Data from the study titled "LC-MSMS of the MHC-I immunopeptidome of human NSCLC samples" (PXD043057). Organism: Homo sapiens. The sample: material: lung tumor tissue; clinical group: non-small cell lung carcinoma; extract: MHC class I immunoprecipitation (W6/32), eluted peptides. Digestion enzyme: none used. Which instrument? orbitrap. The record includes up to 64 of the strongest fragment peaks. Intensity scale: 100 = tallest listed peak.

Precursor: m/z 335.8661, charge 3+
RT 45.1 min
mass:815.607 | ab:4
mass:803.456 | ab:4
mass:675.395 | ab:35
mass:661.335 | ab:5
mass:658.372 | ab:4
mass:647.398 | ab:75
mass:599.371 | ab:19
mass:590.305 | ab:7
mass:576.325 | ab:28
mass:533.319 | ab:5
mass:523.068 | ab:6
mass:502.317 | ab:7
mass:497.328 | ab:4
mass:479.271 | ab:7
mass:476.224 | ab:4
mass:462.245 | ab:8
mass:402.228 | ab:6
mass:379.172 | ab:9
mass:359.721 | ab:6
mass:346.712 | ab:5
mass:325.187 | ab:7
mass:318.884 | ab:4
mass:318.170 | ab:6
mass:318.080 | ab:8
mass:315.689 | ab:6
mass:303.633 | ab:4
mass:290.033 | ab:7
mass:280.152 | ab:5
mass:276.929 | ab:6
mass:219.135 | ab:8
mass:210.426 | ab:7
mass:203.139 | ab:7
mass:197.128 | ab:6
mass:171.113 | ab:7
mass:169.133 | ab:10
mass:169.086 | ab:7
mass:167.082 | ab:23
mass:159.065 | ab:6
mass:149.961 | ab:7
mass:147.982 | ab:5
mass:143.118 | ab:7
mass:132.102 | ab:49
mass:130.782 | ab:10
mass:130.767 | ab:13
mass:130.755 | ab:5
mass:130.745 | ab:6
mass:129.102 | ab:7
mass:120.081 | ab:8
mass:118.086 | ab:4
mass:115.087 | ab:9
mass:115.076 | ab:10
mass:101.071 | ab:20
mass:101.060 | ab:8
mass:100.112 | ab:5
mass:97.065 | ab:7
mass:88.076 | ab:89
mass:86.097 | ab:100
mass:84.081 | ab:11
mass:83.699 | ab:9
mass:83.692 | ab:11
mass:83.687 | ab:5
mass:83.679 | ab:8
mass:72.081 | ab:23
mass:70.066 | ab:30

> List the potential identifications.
{"KHVNPVQAL": "99%"}

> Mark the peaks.
86.097 is imm L/I | 647.398 is a6 | 132.102 is y1 | 675.395 is b6 | 70.066 is imm P | 576.325 is b5 | 72.081 is imm V | 101.071 is imm Q | 84.081 is imm K-NH3 | 462.245 is b4-NH3 | 479.271 is b4 | 325.187 is int PVQ | 203.139 is y2 | 402.228 is b7^2+ | 280.152 is b5-NH3^2+ | 803.456 is b7 | 658.372 is b6-NH3

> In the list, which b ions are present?
b4, b5, b6 and b7.

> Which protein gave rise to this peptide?
Catenin alpha-1 (CTNNA1, P35221), residues 889 to 897.